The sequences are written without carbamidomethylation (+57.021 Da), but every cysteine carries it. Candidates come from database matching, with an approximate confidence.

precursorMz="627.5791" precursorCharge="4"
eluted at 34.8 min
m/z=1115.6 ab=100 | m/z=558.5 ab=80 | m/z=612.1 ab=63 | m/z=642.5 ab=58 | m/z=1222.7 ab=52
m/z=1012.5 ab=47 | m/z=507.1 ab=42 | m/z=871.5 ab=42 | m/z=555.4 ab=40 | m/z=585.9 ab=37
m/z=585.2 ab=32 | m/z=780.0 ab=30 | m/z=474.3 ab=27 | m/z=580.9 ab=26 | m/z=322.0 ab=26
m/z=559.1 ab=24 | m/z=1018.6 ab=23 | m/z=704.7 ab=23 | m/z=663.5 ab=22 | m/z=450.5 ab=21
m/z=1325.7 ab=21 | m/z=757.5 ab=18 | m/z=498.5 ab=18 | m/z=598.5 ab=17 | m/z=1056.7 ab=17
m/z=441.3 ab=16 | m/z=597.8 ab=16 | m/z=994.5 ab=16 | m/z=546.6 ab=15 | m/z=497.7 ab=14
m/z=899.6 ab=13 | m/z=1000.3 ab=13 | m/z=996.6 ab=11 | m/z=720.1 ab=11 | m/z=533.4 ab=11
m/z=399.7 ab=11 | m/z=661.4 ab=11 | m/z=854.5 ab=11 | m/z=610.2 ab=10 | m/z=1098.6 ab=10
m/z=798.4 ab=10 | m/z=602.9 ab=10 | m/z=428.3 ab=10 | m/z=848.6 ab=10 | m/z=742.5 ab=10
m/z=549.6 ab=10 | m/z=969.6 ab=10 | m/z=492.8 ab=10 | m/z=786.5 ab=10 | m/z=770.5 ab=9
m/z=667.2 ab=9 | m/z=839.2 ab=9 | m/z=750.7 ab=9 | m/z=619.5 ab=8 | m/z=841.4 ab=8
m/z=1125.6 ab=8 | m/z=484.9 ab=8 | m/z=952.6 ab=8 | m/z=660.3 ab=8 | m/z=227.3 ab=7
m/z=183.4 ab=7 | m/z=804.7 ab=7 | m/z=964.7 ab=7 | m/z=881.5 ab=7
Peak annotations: b_9++ 484.9 | y_10++ 558.5 | y_16+++ 602.9 | y_6 642.5 | y_12++ 663.5 | y_19+++ 704.7 | y_13++ 720.1 | y_7 757.5 | y_14++ 770.5 | y_21+++ 780.0 | y_15++ 839.2 | y_8 871.5 | y_18++ 1012.5 | y_9 1018.6 | y_10-NH3 1098.6 | y_10 1115.6 | y_12 1325.7
Shortlist:
* GIPESFAEHTLPIPFNDPQAAKK, confident, 99%
Modifications: none | Theoretical neutral mass: 2506.2856 Da | Precursor mass error: +0.7 ppm | Matched intensity: 40% | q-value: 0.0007 | Observed mass: 2506.287 Da | Residues the ladder does not order: G1-I2, P3-E4, F6-A7, P12-I13, P18-K23

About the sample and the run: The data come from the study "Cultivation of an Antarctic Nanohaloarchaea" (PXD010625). Conditions of this sample: run type: fraction series; organism: Candidatus Nanohaloarchaeum antarcticus with Halorubrum lacusprofundi (enrichment co-culture); material: cells (whole cell protein extract); extract: SDS-PAGE gel slice, in-gel trypsin digest; fraction: gel slice below 52 kDa. Protease used: trypsin. Instrument: Orbitrap Fusion Lumos. Fragment m/z values are accurate only to about 0.5.